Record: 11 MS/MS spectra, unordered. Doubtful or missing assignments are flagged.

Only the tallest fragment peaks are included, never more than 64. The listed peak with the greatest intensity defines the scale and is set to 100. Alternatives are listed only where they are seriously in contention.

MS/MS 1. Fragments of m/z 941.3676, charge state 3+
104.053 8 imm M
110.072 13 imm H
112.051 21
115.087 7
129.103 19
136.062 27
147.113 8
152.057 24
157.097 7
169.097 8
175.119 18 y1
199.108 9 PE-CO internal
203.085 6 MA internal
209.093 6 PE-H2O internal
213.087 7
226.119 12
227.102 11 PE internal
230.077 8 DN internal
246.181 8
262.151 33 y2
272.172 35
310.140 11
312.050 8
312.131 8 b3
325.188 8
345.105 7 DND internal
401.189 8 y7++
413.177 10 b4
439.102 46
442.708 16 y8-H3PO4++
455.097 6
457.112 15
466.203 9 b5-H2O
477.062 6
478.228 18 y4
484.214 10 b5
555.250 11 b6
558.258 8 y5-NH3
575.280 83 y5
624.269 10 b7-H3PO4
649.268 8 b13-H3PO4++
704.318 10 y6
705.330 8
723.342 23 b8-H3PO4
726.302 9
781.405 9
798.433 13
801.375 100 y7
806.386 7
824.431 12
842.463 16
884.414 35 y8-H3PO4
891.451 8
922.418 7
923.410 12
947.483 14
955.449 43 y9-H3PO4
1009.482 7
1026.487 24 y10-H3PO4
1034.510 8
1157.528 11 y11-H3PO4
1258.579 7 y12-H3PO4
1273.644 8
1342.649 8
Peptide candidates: {"SSHTAAS[+79.9663]VTEDNDATMAAT[+79.9663]PEPSESR": 0.75, "SSHTAASVT[+79.9663]EDNDATMAAT[+79.9663]PEPSESR": 0.20}
Source protein: INO80 chromatin remodeling complex (NCU01362, Q1K6N4)
Precursor neutral mass: 2821.081 Da

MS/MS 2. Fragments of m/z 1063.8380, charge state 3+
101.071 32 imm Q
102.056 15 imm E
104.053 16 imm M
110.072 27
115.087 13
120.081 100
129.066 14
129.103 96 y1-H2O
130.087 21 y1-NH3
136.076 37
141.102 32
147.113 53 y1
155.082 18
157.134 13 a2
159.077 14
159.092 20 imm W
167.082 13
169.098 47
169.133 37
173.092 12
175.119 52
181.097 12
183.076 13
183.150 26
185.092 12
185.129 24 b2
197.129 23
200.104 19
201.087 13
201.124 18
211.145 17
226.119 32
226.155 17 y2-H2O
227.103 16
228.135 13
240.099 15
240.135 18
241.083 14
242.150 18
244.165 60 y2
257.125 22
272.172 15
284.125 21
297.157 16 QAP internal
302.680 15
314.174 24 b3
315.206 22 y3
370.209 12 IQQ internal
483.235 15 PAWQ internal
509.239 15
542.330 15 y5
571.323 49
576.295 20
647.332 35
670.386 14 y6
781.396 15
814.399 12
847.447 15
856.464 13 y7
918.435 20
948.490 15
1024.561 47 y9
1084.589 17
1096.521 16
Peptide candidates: {"LAEIQQLMGTT[+79.9663]PVSASDDDLPAWQVQAPK": 0.35, "LAEIQQLMGTTPVSAS[+79.9663]DDDLPAWQVQAPK": 0.25, "LAEIQQLMGTTPVS[+79.9663]ASDDDLPAWQVQAPK": 0.20, "LAEIQQLMGT[+79.9663]TPVSASDDDLPAWQVQAPK": 0.10}
Source protein: Uncharacterized protein (NCU01766, V5INI4)
Precursor neutral mass: 3188.492 Da

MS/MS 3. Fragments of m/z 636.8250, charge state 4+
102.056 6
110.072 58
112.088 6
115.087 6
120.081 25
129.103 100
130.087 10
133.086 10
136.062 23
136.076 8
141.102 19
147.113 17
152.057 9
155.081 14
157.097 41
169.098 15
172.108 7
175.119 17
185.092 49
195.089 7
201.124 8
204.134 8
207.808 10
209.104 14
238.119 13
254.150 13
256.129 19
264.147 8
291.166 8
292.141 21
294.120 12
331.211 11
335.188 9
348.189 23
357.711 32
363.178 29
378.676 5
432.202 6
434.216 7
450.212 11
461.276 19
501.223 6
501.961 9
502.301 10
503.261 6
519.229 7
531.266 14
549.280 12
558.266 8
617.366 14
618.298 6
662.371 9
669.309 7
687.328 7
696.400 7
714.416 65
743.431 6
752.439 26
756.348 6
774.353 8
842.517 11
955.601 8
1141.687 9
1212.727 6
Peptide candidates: no peptide assigned
Precursor neutral mass: 2543.271 Da

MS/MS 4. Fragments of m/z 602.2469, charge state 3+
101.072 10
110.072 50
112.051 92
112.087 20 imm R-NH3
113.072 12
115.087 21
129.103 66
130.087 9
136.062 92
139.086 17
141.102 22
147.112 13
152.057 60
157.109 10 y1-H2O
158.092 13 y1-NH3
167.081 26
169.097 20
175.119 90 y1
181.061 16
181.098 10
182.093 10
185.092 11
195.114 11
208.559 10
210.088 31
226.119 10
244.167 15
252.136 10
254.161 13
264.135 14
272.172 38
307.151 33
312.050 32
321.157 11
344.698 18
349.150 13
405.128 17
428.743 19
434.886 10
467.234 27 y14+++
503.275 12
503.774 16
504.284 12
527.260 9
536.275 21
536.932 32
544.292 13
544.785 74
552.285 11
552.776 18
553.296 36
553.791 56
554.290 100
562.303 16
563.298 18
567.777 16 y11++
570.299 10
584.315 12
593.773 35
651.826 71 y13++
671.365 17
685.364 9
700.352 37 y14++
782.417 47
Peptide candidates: {"S[+79.9663]AS[+79.9663]PPASGVAGEESSRR": 0.90}
Modifications: phosphorylation on S1 and phosphorylation on S3
Formula: C65H111N23O33P2
Source protein: VAD-4 (vad-4, Q7RWE7)
Precursor neutral mass: 1803.719 Da
Order taken from the database: S1-S3, P5-A6, S7-R16

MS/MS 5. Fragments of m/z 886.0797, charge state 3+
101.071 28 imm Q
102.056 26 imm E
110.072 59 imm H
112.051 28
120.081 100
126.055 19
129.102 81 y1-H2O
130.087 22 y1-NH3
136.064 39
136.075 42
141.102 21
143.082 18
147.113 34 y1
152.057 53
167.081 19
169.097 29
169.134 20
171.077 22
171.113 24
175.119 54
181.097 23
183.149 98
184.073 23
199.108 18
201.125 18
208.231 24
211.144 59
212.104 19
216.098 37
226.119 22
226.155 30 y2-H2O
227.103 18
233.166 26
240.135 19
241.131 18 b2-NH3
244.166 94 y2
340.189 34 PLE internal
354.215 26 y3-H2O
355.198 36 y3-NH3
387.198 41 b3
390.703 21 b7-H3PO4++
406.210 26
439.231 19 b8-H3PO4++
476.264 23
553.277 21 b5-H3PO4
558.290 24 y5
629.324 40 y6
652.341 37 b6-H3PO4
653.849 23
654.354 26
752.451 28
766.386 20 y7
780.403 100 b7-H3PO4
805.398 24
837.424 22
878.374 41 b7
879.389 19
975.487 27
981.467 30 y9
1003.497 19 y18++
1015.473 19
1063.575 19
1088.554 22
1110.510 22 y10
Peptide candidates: {"TREPS[+79.9663]VQPLESELETNHAADQPK": 0.99}
Modifications: phosphorylation on S5
Formula: C108H175N32O44P
Source protein: FHA domain-containing protein (NCU11138, A7UWD4)
Precursor neutral mass: 2655.217 Da
Order taken from the database: T1-E3, P4-S5, V6-Q7, P8-L13, T15-N16, A19-Q21

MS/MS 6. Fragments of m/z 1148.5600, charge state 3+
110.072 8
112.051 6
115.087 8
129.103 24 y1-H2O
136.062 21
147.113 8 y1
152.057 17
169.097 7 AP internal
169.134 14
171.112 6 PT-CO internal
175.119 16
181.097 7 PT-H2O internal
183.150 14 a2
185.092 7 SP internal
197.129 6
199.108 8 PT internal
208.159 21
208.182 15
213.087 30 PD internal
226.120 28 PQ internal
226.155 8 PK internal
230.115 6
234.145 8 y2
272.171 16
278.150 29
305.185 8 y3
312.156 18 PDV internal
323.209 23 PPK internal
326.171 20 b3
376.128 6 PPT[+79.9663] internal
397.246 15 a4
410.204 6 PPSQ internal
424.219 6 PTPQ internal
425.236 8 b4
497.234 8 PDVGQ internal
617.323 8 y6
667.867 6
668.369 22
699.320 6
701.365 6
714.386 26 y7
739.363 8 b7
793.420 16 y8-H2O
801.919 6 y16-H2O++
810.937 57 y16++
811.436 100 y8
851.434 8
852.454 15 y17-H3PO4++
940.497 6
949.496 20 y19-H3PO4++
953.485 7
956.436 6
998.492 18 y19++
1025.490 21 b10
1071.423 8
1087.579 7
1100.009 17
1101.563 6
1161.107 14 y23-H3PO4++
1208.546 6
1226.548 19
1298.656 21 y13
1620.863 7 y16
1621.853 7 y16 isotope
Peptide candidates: {"LPDVGQETNAPTPQPPT[+79.9663]PPKPTTTSPPPSQASK": 0.90}
Modifications: phosphorylation on T17
Formula: C147H236N39O54P
Source protein: Uncharacterized protein (NCU06862, Q7S0F3)
Precursor neutral mass: 3442.658 Da
Order taken from the database: L1-D3, G5-E7, T8-A10, P11-Q14, P15-T17, P18-K20, P21-S25, P28-Q30

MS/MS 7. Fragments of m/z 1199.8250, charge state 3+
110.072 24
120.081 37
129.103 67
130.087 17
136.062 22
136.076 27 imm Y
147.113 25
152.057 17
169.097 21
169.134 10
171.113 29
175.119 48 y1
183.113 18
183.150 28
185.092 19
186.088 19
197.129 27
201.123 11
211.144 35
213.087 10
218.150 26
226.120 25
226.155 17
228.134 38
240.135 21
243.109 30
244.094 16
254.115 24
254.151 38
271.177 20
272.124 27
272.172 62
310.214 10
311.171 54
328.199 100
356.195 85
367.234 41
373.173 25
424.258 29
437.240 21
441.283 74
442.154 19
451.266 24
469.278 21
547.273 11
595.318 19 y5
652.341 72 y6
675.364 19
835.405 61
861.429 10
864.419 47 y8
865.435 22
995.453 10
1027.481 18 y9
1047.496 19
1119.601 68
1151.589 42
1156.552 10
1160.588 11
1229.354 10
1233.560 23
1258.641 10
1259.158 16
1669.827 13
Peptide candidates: {"RKPTS[+79.9663]ADSEDEDEDDDDGGLTIEYPDGPPPER": 0.25, "RKPTSADS[+79.9663]EDEDEDDDDGGLTIEYPDGPPPER": 0.20, "RKPT[+79.9663]SADSEDEDEDDDDGGLTIEYPDGPPPER": 0.15}
Precursor neutral mass: 3596.453 Da

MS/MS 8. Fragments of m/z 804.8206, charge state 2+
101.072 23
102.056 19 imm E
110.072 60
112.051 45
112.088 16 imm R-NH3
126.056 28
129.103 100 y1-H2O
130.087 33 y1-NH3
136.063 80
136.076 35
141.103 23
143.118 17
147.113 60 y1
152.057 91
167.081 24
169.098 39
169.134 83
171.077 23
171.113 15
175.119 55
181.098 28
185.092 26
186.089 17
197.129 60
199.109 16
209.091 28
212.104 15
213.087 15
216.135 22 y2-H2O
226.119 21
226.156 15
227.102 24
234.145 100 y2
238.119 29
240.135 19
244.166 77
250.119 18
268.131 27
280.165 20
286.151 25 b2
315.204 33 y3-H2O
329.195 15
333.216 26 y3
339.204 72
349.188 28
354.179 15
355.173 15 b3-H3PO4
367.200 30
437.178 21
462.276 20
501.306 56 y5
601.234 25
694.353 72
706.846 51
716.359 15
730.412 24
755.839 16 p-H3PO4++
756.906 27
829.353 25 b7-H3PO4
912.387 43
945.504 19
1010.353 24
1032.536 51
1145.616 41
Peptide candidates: {"RES[+79.9663]MDIDT[+79.9663]PAVSK": 0.99}
Modifications: phosphorylation on S3 and phosphorylation on T8
Formula: C59H103N17O29P2S
Source protein: 26S proteasome regulatory subunit RPN2 (rpn-2, Q7S0G3)
Precursor neutral mass: 1607.627 Da
Order taken from the database: R1-E2, S3-T8, P9-A10

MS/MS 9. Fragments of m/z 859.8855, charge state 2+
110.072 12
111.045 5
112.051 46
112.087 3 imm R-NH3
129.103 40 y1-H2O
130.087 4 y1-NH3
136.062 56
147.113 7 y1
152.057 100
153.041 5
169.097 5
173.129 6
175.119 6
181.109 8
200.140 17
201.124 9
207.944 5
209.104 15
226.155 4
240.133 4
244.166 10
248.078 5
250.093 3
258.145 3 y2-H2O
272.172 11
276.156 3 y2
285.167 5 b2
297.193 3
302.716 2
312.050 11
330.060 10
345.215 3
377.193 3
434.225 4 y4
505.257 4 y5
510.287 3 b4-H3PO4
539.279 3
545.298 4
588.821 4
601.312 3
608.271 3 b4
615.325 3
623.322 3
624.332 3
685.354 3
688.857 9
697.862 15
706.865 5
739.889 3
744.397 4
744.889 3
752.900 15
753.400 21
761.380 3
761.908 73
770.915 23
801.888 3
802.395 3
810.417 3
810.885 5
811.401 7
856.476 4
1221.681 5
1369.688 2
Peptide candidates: {"RQS[+79.9663]RPQS[+79.9663]TIASAEK": 0.50, "RQS[+79.9663]RPQST[+79.9663]IASAEK": 0.35}
Source protein: NTF2 and RRM domain-containing protein (NCU07574, Q7S118)
Precursor neutral mass: 1717.756 Da

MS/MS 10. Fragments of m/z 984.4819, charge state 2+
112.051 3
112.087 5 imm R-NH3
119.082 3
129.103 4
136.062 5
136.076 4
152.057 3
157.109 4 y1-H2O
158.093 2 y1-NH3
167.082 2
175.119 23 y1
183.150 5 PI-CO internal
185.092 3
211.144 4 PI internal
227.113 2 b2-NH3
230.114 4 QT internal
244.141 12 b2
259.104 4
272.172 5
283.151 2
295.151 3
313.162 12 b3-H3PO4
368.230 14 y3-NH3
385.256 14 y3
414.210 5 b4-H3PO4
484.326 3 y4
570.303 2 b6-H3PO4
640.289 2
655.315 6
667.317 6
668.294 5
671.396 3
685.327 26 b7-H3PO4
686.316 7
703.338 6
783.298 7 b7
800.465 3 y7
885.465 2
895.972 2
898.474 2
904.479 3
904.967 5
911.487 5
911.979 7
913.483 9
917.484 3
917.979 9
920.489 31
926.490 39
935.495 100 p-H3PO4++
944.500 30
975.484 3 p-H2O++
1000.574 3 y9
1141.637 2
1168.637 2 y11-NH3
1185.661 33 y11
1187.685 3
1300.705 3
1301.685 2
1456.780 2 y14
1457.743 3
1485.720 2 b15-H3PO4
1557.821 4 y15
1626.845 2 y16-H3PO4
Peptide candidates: {"RSS[+79.9663]TGVDGQTVNTTVPIR": 0.95}
Modifications: phosphorylation on S3
Formula: C77H135N26O32P
Source protein: DUF21 and CBS domain-containing protein (NCU04814, Q7S6M1)
Precursor neutral mass: 1966.949 Da
Order taken from the database: R1-S2, G5-D7, G8-Q9, T10-V11, N12-T14, P16-I17

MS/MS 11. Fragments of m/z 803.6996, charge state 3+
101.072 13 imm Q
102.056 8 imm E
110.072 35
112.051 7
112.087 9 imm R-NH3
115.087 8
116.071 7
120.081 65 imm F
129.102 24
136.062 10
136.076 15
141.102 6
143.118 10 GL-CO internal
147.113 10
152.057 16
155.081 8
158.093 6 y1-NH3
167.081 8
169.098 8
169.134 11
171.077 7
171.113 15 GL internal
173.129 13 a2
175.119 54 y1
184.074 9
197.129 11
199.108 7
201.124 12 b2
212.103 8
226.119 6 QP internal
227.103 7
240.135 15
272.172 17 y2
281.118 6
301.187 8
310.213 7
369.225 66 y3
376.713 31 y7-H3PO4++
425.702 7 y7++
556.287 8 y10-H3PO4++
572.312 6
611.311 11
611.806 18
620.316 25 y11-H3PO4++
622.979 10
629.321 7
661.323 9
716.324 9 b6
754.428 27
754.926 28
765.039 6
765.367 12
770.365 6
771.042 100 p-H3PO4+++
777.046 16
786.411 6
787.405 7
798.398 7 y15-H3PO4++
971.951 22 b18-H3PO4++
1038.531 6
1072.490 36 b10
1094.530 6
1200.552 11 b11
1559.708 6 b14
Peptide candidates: {"ISEDRDGLADQPFDASRS[+79.9663]PPR": 0.85, "ISEDRDGLADQPFDAS[+79.9663]RSPPR": 0.05}
Modifications: phosphorylation on S18
Formula: C97H154N31O39P
Source protein: MesA protein (NCU00172, Q7RXB5)
Precursor neutral mass: 2408.077 Da
Order taken from the database: I1-S2, E3-D6, G7-D10, P12-D14, A15-S18

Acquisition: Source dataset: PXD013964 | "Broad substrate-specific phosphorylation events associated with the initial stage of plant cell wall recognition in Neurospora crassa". Species: Neurospora crassa. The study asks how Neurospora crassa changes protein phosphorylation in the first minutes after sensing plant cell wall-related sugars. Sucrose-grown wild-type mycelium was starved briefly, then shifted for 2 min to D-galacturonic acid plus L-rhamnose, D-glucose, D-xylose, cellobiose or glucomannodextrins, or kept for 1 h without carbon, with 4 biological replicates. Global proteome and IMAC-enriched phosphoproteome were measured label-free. The proteins were cleaved with trypsin. The spectra were recorded on Q Exactive.